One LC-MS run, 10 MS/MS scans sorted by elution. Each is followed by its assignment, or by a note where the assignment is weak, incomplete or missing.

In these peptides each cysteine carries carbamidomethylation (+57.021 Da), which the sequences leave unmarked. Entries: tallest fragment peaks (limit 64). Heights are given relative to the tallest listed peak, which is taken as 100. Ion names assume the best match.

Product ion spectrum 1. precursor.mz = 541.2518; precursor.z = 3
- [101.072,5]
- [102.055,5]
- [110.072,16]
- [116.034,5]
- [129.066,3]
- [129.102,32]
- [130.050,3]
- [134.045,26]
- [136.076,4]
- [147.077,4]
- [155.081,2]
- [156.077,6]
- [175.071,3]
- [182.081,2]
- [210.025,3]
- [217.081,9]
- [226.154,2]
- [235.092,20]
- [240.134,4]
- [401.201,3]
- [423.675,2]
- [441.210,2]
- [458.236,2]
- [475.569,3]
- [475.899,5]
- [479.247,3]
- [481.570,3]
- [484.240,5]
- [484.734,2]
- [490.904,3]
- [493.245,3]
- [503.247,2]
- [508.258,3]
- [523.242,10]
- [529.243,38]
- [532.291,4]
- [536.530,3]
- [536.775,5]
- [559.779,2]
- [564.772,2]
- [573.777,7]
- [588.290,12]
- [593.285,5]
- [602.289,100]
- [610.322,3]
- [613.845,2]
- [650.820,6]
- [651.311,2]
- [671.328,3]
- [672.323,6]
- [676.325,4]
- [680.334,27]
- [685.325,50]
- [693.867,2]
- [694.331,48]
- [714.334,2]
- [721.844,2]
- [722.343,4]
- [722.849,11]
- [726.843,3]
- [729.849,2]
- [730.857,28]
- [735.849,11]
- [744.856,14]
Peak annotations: none made
Match: no reliable match

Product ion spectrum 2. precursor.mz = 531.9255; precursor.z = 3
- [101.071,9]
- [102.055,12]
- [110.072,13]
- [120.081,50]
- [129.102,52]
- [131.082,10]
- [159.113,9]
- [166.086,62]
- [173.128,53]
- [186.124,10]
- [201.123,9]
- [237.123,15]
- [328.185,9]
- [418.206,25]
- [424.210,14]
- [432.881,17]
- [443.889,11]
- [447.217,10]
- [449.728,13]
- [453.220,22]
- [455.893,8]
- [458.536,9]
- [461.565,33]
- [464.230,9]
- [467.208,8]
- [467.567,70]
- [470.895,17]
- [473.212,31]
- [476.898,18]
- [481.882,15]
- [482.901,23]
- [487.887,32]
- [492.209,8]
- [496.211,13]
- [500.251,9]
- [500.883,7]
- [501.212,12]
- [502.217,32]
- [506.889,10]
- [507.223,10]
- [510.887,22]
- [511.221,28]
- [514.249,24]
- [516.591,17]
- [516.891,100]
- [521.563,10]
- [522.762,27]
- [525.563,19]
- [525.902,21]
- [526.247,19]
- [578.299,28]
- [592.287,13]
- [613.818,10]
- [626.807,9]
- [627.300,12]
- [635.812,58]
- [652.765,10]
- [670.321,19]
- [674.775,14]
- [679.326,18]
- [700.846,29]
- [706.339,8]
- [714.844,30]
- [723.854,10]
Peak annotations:
y(1)	166.09
y(2)	237.12
b(5)^2	328.19
b(7)^2	449.73
b(8)^2	514.25
b(9)^2	578.30
b(10)^2	635.81
b(11)^2	679.33
b(12)^2	714.84
b(10)-H2O^2	626.81
b(10)-NH3^2	627.30
b(11)-H2O^2	670.32
b(12)-NH3^2	706.34
precursor-NH3^3	526.25
internal EEKD	502.22
imm. E	102.06
imm. F	120.08
Match: RNIRDNEEKDSAF
Certainty: confident, 98%
Chemical formula: C65H104N22O25; Calculated monoisotopic mass: 1592.7543 Da; Intensity explained: 31%; Order taken from the database: R1-D5, N6-E7

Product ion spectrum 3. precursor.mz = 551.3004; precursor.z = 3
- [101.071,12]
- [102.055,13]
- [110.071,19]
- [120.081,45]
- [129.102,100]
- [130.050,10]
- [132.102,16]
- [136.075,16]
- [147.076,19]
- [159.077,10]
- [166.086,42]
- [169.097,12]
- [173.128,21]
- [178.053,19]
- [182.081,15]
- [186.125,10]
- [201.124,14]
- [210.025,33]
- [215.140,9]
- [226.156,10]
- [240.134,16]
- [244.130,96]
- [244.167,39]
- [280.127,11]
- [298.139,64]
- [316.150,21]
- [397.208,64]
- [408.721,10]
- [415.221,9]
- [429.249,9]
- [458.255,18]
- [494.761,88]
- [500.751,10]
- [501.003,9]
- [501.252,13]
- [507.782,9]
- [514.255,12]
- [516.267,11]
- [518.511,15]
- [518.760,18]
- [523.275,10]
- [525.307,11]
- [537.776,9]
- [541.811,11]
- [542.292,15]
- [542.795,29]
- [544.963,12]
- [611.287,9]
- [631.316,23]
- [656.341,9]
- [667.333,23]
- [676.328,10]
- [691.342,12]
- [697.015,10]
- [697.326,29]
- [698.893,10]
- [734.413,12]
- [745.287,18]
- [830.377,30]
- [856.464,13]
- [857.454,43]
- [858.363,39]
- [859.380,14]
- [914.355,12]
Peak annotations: none made
Match: not identified

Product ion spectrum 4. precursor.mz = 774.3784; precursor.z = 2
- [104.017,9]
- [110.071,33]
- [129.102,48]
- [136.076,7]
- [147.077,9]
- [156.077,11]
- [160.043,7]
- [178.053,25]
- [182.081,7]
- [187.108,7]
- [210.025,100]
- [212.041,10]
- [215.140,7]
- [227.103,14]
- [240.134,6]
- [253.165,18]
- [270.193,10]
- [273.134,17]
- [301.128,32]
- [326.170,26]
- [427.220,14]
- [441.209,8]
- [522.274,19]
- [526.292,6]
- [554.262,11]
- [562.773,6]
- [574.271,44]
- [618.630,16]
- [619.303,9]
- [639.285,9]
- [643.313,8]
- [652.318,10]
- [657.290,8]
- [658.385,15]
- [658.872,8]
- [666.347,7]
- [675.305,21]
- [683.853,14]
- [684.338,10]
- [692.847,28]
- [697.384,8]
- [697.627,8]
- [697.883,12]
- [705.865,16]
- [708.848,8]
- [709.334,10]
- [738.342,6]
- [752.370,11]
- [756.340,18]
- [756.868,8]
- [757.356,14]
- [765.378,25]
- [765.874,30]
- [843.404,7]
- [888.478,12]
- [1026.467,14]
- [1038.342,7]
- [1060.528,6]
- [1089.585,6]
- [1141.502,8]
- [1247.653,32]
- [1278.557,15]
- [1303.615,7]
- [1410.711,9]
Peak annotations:
y(1)	182.08
y(8)	1026.47
y(9)	1141.50
y(10)	1278.56
b(2)	270.19
b(4)	522.27
b(6)	738.34
b(9)^2	562.77
y(11)-NH3^2	709.33
b(2)-NH3	253.17
b(9)-NH3^2	554.26
precursor-H2O^2	765.38
precursor-NH3^2	765.87
imm. H	110.07
imm. Y	136.08
Match: IRHDESTRELEY
Certainty: fairly confident, 95%
Chemical formula: C65H102N20O24; Calculated monoisotopic mass: 1546.7376 Da; Intensity explained: 23%; Order taken from the database: I1-R2, E5-S6, T7-E9, L10-E11

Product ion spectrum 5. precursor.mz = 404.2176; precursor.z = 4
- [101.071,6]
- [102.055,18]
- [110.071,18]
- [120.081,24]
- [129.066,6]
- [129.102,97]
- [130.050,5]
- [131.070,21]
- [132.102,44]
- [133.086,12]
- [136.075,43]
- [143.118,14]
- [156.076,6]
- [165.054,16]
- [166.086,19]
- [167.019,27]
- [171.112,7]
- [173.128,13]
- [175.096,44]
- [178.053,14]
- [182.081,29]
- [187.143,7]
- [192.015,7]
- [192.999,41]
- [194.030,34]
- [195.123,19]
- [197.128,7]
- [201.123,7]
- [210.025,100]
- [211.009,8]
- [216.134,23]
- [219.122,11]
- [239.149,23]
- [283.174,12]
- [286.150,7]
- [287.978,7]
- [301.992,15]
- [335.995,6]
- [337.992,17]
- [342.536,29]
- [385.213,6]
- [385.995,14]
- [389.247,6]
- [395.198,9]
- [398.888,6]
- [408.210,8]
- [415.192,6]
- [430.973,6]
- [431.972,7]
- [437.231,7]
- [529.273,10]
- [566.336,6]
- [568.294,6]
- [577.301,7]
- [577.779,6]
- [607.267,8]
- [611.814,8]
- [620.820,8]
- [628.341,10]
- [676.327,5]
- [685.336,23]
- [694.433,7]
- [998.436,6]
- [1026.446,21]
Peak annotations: none made
Match: none found

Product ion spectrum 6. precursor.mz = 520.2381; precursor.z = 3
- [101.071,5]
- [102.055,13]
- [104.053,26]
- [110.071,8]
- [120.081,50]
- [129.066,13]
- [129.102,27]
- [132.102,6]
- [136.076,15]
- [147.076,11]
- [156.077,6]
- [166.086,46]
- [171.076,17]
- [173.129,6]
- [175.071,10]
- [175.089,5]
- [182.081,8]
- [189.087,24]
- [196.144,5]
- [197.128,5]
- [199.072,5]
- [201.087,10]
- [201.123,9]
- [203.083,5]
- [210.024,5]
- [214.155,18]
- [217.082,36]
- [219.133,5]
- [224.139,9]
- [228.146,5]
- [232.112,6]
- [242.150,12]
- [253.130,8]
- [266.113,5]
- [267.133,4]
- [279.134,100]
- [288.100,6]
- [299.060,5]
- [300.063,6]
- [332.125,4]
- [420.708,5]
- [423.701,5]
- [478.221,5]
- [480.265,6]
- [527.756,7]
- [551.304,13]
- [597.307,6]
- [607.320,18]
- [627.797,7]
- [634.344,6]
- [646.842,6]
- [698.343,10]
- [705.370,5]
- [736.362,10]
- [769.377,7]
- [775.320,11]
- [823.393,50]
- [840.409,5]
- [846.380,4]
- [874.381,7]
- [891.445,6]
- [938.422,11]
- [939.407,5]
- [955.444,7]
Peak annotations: none made
Match: none found

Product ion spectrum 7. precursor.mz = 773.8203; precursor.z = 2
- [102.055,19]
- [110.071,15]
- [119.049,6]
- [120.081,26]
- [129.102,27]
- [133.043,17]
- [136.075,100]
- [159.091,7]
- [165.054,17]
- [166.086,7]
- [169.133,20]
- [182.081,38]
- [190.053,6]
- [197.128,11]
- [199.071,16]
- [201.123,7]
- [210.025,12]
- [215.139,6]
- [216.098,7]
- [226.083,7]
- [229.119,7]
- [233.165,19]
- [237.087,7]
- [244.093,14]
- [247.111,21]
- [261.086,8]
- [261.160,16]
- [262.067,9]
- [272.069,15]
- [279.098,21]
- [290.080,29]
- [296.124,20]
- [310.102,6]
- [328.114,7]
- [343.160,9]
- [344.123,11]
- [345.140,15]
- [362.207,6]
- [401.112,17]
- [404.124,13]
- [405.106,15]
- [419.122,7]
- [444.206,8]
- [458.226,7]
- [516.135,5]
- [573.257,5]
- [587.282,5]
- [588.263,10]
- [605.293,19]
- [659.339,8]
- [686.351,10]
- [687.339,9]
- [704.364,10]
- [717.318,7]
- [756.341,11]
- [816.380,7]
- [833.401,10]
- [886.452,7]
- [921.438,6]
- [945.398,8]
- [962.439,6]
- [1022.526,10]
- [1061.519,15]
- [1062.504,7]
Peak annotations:
y(1)	182.08
y(2)	296.12
b(2)	261.16
b(3)	362.21
b(5)	605.29
b(6)	704.36
b(7)	833.40
b(8)	962.44
y(2)-NH3	279.10
b(5)-H2O	587.28
b(5)-NH3	588.26
b(6)-H2O	686.35
b(6)-NH3	687.34
b(7)-NH3	816.38
a(2)	233.17
internal NEV	343.16
internal TNE	345.14
internal EEC-H2O	401.11
internal CEN	404.12
internal EEC	419.12
internal TNEV	444.21
internal LTNE	458.23
imm. E	102.06
imm. F	120.08
imm. C(cam)	133.04
imm. Y	136.08
Match: FLTNEVEECENY
Certainty: confident, 99%
Chemical formula: C66H95N15O26S; Calculated monoisotopic mass: 1545.6293 Da; Intensity explained: 52%; Order taken from the database: F1-L2, N4-E5, C9-E10

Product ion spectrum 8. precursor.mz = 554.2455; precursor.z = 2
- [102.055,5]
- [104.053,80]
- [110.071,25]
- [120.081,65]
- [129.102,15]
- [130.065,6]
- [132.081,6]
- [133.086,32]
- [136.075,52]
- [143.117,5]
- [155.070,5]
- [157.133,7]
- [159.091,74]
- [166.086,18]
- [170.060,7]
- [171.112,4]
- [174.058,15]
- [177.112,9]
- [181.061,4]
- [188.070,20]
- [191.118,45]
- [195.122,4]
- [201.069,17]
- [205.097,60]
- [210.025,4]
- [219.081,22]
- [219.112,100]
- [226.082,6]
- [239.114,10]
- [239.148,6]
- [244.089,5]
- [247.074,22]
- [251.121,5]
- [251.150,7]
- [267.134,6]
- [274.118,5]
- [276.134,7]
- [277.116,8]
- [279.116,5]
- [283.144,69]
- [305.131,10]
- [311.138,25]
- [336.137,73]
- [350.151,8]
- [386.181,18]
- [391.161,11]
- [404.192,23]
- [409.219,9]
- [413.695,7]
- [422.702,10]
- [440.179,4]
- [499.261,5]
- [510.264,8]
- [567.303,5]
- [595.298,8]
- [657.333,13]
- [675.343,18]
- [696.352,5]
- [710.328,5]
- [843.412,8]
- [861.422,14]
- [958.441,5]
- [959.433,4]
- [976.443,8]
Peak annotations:
y(1)	166.09
y(2)	267.13
y(3)	404.19
y(6)	675.34
y(7)	861.42
y(8)	976.44
b(2)	247.07
y(3)-H2O	386.18
y(4)-H2O	499.26
y(6)-H2O	657.33
y(7)-H2O	843.41
y(8)-H2O	958.44
a(2)	219.08
internal GTLH	409.22
imm. M	104.05
imm. H	110.07
imm. F	120.08
imm. W	159.09
Match: MDWGTLHTF
Certainty: fairly confident, 90%
Chemical formula: C51H70N12O14S; Calculated monoisotopic mass: 1106.4855 Da; Intensity explained: 37%; Order taken from the database: G4-L6

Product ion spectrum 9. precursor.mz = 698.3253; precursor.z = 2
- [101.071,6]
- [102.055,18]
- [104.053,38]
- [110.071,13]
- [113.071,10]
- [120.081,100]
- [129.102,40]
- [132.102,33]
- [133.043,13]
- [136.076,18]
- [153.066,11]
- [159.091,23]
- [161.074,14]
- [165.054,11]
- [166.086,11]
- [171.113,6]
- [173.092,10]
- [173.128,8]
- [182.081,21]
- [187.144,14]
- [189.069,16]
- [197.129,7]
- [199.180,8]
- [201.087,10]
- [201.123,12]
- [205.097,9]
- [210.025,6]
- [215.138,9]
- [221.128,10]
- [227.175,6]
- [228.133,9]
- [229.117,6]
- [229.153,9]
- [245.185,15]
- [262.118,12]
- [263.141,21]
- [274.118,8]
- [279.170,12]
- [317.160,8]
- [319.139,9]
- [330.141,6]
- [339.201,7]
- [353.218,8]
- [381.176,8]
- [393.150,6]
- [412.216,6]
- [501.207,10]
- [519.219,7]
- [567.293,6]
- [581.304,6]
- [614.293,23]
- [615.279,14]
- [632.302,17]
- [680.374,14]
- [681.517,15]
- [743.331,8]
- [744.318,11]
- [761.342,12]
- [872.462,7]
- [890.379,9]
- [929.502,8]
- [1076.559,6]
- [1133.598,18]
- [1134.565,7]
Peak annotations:
y(1)	132.10
y(2)	245.19
b(2)	201.09
b(5)	519.22
b(6)	632.30
b(7)	761.34
b(8)	890.38
y(2)-H2O	227.18
b(3)-H2O	330.14
b(5)-H2O	501.21
b(6)-H2O	614.29
b(6)-NH3	615.28
b(7)-H2O	743.33
b(7)-NH3	744.32
a(1)	102.06
a(2)	173.09
internal FGN	319.14
imm. F	120.08
imm. C(cam)	133.04
Match: EAFGNIEECTIL
Certainty: confident, 99%
Chemical formula: C60H94N14O22S; Calculated monoisotopic mass: 1394.6388 Da; Intensity explained: 39%; Order taken from the database: E1-A2, F3-N5, C9-T10

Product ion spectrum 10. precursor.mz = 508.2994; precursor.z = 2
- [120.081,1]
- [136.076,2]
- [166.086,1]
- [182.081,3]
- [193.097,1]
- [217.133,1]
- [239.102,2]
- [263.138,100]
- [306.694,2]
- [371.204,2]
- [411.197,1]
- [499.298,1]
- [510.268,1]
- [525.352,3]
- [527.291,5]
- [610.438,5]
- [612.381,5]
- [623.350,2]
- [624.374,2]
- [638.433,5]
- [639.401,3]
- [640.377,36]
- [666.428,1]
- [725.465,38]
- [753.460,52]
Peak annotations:
y(1)	166.09
y(2)	263.14
b(3)	371.20
b(5)	527.29
b(6)	640.38
b(7)	753.46
b(4)-NH3	411.20
b(5)-NH3	510.27
b(6)-NH3	623.35
a(6)	612.38
a(7)	725.47
precursor-H2O^2	499.30
imm. F	120.08
Match: DVRGVLIPF
Certainty: fairly confident, 95%
Chemical formula: C48H78N12O12; Calculated monoisotopic mass: 1014.5862 Da; Intensity explained: 89%; Order taken from the database: D1-R3, G4-V5

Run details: Species sampled: Homo sapiens. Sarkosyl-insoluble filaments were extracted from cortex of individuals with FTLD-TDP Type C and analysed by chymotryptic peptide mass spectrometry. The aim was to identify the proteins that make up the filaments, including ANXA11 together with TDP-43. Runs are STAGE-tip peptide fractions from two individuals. The sample: material: prefrontal cortex, sarkosyl-insoluble filament extract; clinical group: FTLD-TDP type C; extract: sarkosyl-insoluble, chymotrypsin digest; fraction: 1. The peptides result from digestion with chymotrypsin. Acquisition: HCD on Q Exactive Plus.